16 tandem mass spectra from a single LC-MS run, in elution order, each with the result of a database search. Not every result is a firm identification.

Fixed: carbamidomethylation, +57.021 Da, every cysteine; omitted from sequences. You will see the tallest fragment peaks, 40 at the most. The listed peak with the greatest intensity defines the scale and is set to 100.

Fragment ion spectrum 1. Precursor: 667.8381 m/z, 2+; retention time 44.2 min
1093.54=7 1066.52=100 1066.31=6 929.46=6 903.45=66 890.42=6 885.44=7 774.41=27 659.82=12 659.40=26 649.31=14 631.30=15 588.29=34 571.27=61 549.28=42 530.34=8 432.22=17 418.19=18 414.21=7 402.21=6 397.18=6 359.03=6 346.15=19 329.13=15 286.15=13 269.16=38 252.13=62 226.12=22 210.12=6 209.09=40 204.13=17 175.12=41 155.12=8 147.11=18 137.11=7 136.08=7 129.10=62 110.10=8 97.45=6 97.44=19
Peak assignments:
175.12: y1
530.34: y4
774.41: y6
903.45: y7
1066.52: y8
269.16: b2
432.22: b3
885.44: y7-H2O
252.13: b2-NH3
414.21: b3-H2O
136.08: imm. Y
Candidate sequences:
1. [+26.0157]-NKYEDEINKR (prob. 0.80)

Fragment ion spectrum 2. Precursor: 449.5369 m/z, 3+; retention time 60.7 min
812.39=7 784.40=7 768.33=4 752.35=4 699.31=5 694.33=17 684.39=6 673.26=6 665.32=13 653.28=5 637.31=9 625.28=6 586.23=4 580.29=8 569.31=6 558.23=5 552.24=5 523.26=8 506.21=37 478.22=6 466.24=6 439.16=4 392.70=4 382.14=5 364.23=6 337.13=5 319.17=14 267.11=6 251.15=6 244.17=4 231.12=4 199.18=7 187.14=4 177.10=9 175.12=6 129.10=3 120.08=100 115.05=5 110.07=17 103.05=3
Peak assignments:
175.12: y1
319.17: y3
466.24: y4
523.26: y5
580.29: y6
637.31: y7
694.33: y8
478.22: y11^2+
506.21: b7
653.28: b8
625.28: a8
115.05: int GG
110.07: imm. H
120.08: imm. F
Candidate sequences:
1. [+26.0157]-HGGGGGGFGGGGFGSR (prob. 0.80)

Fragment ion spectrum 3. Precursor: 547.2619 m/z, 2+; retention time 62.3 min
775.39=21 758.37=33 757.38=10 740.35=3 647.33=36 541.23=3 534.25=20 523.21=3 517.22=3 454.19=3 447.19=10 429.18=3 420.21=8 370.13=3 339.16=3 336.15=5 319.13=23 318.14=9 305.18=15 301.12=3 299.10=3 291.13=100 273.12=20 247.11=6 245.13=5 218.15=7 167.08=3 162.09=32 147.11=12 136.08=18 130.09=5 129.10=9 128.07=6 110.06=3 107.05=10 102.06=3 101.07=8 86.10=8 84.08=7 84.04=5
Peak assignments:
147.11: y1
218.15: y2
305.18: y3
420.21: y4
534.25: y5
647.33: y6
775.39: y7
319.13: b2
447.19: b3
129.10: y1-H2O
130.09: y1-NH3
517.22: y5-NH3
757.38: y7-H2O
758.37: y7-NH3
301.12: b2-H2O
429.18: b3-H2O
128.07: a1
291.13: a2
84.04: imm. E-H2O
84.08: imm. K-NH3
86.10: imm. L/I
101.07: imm. Q
102.06: imm. E
136.08: imm. Y
Candidate sequences:
1. [+26.0157]-EYQLNDSAK (prob. 0.85)
Mods: an acetaldehyde adduct on the N-terminus
Error: +0.5 ppm
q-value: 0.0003
Residues whose order the peaks leave open: E1-Y2

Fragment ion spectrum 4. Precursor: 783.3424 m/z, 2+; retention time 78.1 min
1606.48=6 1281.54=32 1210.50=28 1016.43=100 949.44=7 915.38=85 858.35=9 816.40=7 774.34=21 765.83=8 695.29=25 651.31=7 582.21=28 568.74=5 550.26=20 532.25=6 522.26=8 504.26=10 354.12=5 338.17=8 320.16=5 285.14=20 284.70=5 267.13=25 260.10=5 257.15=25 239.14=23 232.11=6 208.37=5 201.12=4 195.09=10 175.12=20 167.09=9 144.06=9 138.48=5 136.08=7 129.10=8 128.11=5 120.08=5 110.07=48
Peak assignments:
175.12: y1
582.21: y4
695.29: y5
858.35: y6
915.38: y7
1016.43: y8
1210.50: y10
1281.54: y11
285.14: b2
550.26: b5
651.31: b6
568.74: y9-NH3^2+
267.13: b2-H2O
338.17: b3-H2O
532.25: b5-H2O
144.06: a1
257.15: a2
522.26: a5
774.34: precursor-H2O^2+
167.09: int GH-CO
195.09: int GH
201.12: int LS
110.07: imm. H
136.08: imm. Y
Candidate sequences:
1. [+42.0106]-ELAGHTGYLSCCR (prob. 0.65)

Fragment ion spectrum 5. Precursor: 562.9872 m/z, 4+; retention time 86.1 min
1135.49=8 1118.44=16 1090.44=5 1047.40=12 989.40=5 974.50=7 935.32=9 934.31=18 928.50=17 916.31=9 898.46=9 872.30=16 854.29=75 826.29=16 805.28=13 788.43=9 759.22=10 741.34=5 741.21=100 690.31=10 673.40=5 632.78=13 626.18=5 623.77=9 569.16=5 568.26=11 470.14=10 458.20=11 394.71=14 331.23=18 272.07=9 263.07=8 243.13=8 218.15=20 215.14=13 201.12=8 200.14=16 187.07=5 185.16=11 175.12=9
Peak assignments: -
Candidate sequences: unknown

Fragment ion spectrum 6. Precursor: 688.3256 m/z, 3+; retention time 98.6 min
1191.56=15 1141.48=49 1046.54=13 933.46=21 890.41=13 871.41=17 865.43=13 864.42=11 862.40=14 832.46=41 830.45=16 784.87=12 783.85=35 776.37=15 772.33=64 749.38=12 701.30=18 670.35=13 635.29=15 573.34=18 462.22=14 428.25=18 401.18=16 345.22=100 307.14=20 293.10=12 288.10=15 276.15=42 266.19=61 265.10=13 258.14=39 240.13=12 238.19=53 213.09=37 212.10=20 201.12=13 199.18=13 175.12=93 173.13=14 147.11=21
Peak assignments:
147.11: y1
307.14: y2
635.29: y5
862.40: y7
1191.56: y10
701.30: b6
772.33: b7
871.41: b8
890.41: y16-NH3^2+
Candidate sequences:
1. HQFSSNAVTDINLDNVCK at M+1 (prob. 0.90)
Mods: only the fixed ones
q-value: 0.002
Residues whose order the peaks leave open: H1-N6, T9-I11, N12-L13, D14-V16

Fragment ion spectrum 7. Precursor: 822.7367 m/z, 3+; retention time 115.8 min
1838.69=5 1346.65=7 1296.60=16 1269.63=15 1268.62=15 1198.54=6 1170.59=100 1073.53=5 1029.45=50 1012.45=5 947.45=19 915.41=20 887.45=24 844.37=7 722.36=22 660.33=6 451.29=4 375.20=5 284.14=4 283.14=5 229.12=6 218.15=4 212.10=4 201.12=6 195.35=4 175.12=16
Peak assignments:
175.12: y1
887.45: y8
1073.53: y9
1170.59: y10
844.37: b8
915.41: b9
1029.45: b10
1296.60: b13
1268.62: a13
201.12: int VE-CO
212.10: int NP
229.12: int VE
283.14: int ANP
284.14: int PW
1269.63: a13 isotope
Candidate sequences:
1. RGNAGDCLANPAVPWGQGVEIER (prob. 0.90)
Mods: only the fixed ones
Error: +0.5 ppm
Residues whose order the peaks leave open: R1-L8, P11-V13, G16-E22

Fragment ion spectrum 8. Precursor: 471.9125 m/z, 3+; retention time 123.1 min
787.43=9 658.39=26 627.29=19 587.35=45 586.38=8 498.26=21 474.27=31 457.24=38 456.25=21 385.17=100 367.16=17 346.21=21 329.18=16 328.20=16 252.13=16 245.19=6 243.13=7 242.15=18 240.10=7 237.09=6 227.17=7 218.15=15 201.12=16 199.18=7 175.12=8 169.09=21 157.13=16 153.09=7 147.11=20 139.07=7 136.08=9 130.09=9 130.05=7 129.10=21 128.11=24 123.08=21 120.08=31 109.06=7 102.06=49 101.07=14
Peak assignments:
147.11: y1
218.15: y2
346.21: y3
474.27: y4
587.35: y5
658.39: y6
787.43: y7
385.17: b3
498.26: b4
627.29: b5
129.10: y1-H2O
130.09: y1-NH3
201.12: y2-NH3
328.20: y3-H2O
329.18: y3-NH3
456.25: y4-H2O
457.24: y4-NH3
252.13: b2-H2O
367.16: b3-H2O
128.11: a1
242.15: a2
243.13: int LE
101.07: imm. Q
102.06: imm. E
Candidate sequences:
1. [+42.0106]-LNDLEEALQQAK (prob. 0.90)
Mods: acetylation on the N-terminus
Error: +0.7 ppm
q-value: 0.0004
Residues whose order the peaks leave open: L1-D3

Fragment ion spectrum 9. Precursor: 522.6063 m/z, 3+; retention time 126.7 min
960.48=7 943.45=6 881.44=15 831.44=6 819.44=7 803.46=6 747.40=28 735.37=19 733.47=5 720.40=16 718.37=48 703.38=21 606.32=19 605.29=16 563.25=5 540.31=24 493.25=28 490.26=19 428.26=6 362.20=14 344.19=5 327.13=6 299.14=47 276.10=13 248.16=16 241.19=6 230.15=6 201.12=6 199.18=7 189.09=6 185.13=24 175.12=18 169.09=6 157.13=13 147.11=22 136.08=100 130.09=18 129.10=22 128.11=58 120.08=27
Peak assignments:
147.11: y1
248.16: y2
362.20: y3
493.25: y4
606.32: y5
735.37: y6
540.31: b4
703.38: b5
831.44: b6
960.48: b7
129.10: y1-H2O
130.09: y1-NH3
230.15: y2-H2O
344.19: y3-H2O
943.45: b7-NH3
136.08: imm. Y
Candidate sequences:
1. [+27.9949]-LLREYQELMNTK (prob. 0.80)

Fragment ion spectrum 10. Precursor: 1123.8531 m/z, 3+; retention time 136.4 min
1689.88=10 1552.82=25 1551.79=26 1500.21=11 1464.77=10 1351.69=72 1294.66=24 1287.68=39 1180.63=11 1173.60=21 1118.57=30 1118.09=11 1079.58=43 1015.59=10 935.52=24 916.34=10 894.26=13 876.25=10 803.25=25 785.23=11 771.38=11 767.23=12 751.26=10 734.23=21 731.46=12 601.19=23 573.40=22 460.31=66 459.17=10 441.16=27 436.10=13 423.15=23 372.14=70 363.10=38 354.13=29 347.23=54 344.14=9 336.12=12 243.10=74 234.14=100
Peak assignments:
234.14: y2
347.23: y3
460.31: y4
573.40: y5
731.46: y7
935.52: y9
1079.58: y11
1180.63: y12
1294.66: y14
1351.69: y15
1464.77: y16
1118.09: y23^2+
243.10: b2
372.14: b3
459.17: b4
734.23: b6
894.26: b7
1173.60: y24-NH3^2+
354.13: b3-H2O
441.16: b4-H2O
601.19: b5-H2O
876.25: b7-H2O
344.14: a3
363.10: int SCD
436.10: int CDC
Candidate sequences:
1. [+42.0106]-EAESCDCLQGFQLTHSLGGGTGSGM[+15.9949]GTLLISK (prob. 0.90)
Mods: acetylation on the N-terminus and oxidation on M25
Error: +1.5 ppm
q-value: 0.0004
Residues whose order the peaks leave open: E1-A2, C5-D6, L8-Q9, G10-S16, G22-S23, G24-M25, G26-T27, S31-K32

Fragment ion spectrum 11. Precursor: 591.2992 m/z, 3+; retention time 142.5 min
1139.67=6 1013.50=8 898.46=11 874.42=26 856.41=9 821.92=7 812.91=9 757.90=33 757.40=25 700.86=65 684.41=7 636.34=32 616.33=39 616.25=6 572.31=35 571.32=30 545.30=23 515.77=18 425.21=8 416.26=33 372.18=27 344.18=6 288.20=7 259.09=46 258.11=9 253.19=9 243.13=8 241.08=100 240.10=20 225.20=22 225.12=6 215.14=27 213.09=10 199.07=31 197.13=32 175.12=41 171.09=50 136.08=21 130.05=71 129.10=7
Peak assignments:
175.12: y1
636.34: y12^2+
700.86: y13^2+
757.40: y14^2+
259.09: b2
372.18: b3
241.08: b2-H2O
344.18: a3
757.90: y14^2+ isotope
Candidate sequences:
1. [+42.0106]-TDLEELSLGPRDAGTR (prob. 0.35)

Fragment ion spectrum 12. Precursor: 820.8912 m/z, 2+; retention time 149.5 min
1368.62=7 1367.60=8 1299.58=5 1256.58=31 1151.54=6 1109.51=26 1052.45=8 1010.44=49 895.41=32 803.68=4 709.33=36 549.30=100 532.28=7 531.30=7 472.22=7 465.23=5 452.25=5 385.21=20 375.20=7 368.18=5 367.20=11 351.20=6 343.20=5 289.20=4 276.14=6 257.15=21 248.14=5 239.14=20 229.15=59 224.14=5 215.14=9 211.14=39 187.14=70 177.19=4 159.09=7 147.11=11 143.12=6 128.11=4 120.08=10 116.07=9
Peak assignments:
147.11: y1
351.20: y3
452.25: y4
549.30: y5
709.33: y6
895.41: y7
1010.44: y8
1109.51: y9
1256.58: y10
257.15: b2
385.21: b3
532.28: b4
531.30: y5-H2O
1367.60: y11-NH3
239.14: b2-H2O
367.20: b3-H2O
368.18: b3-NH3
116.07: a1
229.15: a2
248.14: int QF-CO
276.14: int QF
375.20: int QFV
120.08: imm. F
159.09: imm. W
Candidate sequences:
1. [+42.0106]-TIQFVDWCPTGFK (prob. 0.80)

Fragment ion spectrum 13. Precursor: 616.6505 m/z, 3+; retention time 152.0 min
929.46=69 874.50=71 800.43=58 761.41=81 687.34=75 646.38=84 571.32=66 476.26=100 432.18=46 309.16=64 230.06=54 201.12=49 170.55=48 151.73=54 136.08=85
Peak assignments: -
Candidate sequences: no reliable match

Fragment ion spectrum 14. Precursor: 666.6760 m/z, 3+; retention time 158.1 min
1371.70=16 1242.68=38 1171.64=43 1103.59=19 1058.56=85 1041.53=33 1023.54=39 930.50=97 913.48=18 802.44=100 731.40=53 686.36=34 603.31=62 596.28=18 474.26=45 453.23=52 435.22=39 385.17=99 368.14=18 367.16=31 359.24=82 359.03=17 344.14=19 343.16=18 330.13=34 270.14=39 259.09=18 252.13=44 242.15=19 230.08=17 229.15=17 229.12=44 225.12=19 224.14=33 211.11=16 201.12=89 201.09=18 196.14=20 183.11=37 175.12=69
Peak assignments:
175.12: y1
359.24: y3
474.26: y4
603.31: y5
731.40: y6
802.44: y7
930.50: y8
1058.56: y9
1171.64: y10
1242.68: y11
1371.70: y12
686.36: y12^2+
270.14: b2
385.17: b3
913.48: y8-NH3
1041.53: y9-NH3
252.13: b2-H2O
367.16: b3-H2O
368.14: b3-NH3
242.15: a2
201.09: int EA
201.12: int DL-CO
229.12: int DL
230.08: int ND
259.09: int EE
330.13: int EEA
343.16: int NDL
Candidate sequences:
1. [+42.0106]-LNDLEEALQQAKEDLAR (prob. 0.70)

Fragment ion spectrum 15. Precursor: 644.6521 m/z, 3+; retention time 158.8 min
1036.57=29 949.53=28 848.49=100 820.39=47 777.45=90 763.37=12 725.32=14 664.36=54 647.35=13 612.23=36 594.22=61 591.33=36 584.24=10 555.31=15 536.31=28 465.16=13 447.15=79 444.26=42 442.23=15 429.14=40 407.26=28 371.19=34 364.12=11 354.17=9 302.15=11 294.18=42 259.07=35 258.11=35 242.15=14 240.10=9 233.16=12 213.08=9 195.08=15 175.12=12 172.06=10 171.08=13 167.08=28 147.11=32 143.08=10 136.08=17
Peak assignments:
147.11: y1
294.18: y2
407.26: y3
536.31: y4
664.36: y5
777.45: y6
848.49: y7
949.53: y8
1036.57: y9
364.12: b3
465.16: b4
612.23: b5
725.32: b6
647.35: y5-NH3
213.08: b2-CH4SO
259.07: b2-H2O
447.15: b4-H2O
594.22: b5-H2O
584.24: a5
240.10: int QE-H2O
242.15: int IQ
258.11: int QE
371.19: int IQE
442.23: int AIQE
Candidate sequences:
1. [+42.0106]-M[+15.9949]SSTFIGNSTAIQELFK (prob. 0.90)
Mods: acetylation on the N-terminus and oxidation on M1
Error: -0.1 ppm
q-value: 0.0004
Residues whose order the peaks leave open: M1-S3, G7-N8

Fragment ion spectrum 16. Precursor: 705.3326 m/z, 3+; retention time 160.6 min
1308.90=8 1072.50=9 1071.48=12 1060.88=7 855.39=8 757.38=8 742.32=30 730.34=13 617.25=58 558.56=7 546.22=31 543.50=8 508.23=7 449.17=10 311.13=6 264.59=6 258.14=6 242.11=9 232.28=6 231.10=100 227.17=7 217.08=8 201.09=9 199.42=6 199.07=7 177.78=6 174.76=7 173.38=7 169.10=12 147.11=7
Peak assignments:
147.11: y1
742.32: y6
1071.48: y9
169.10: b2
546.22: b5
617.25: b6
730.34: b7
508.23: y4-H2O
199.07: int DT-H2O
201.09: int AE
217.08: int DT
449.17: int AFDD
Candidate sequences:
1. [+26.0157]-AAFDDAIAELDTLSEESYK (prob. 0.40)

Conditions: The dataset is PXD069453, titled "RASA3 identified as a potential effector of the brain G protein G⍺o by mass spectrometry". Sampled organism(s): Mus musculus. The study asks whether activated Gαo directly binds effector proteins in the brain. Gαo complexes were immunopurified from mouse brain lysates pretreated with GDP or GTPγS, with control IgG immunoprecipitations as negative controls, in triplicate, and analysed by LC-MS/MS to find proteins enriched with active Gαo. Recorded for this sample: material: whole brain lysate immunoprecipitate; treatment: anti-Gαo IP, GDP; dose: 100 µM nucleotide; extract: gel plug in-gel tryptic digest. The proteins were cleaved with trypsin. Which instrument and fragmentation? Q Exactive Plus and HCD.